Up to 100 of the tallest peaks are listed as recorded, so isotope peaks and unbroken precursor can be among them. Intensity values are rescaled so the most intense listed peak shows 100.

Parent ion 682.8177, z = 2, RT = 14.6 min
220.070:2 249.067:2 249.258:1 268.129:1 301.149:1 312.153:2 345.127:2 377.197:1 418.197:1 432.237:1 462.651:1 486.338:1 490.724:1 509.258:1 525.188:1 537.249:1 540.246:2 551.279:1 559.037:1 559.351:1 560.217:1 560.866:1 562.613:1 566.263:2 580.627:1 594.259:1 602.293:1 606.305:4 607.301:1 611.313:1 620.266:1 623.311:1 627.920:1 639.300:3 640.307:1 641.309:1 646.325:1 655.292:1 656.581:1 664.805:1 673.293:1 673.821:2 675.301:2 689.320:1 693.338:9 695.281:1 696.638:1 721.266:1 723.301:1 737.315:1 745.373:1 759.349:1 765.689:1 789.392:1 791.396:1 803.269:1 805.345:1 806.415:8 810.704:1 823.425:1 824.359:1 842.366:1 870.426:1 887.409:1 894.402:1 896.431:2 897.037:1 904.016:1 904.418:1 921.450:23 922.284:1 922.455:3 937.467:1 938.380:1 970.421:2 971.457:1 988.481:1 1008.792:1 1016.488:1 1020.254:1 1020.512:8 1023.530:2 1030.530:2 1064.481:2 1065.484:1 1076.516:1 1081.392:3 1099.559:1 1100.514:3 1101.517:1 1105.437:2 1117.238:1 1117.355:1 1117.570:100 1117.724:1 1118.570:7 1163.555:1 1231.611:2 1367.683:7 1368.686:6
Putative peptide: SC[Carbamidomethyl]PVDISQTETK [99%]
Molecular formula: C55H93N15O23S | Calculated monoisotopic mass: 1363.6289 Da | Precursor error: -5.9 ppm | Matched intensity: 67% | Bonds covered: 8 of 11 | Species: Periconia digitata | Residues the ladder does not order: Q8-T9, E10-K12
Fragment annotation:
mz,ion
1117.570,y10
921.450,y8
693.338,y6
1020.512,y9
806.415,y7
1118.570,y10 M+1
606.305,y5
639.300,y11^2+
922.455,y8 M+1
673.821,prec-H2O^2+
312.153,PVD internal
220.070,a2
970.421,b9-H2O
345.127,b3
759.349,b7
904.418,y8-NH3
1099.559,y10-H2O
789.392,y7-NH3
377.197,y3

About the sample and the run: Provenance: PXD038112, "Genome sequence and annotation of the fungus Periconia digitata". The sample is from Periconia digitata. Sample details: strain: Y3 (CNCM I-4278); material: mycelium. The proteins underwent trypsin digestion. Instrument for these spectra: timsTOF Pro.